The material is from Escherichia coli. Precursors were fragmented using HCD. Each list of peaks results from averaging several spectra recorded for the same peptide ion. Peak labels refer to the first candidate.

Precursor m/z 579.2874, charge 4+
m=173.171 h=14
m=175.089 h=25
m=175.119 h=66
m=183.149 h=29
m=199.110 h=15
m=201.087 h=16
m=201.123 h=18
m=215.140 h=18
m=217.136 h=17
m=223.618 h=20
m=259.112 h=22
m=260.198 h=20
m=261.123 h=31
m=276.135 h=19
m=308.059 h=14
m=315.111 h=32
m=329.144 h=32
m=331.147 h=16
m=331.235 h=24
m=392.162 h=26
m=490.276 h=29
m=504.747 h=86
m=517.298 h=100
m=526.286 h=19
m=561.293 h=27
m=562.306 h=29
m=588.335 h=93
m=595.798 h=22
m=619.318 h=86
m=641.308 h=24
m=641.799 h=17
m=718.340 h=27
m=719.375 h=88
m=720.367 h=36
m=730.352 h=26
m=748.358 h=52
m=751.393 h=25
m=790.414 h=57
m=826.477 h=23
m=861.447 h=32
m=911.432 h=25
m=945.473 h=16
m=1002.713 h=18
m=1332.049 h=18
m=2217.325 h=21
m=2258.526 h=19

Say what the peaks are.
201.087 internal EA, 201.123 internal SI, 260.198 y2, 276.135 b5^2+, 329.144 internal AGEA, 331.147 internal AMAG, 331.235 y3, 504.747 b9^2+, 517.298 y5, 561.293 b10^2+, 588.335 y6, 641.308 b11^2+, 641.799 b11^2+ iso1, 718.340 b13-18^2+, 719.375 y7, 720.367 y7 iso1, 748.358 y21^3+, 751.393 b7, 790.414 y8, 861.447 y9, 945.473 y10-17

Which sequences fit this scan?
AREGHSIEQLC[+57.0215]ATAAMAGEAIK (confidence 0.99)

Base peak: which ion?
m/z 517.298, ion y5, the last 5 residues (GEAIK), charge 1+.

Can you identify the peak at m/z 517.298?
The signal at m/z 517.298 is annotated y5: the last 5 residues (GEAIK), charge 1+.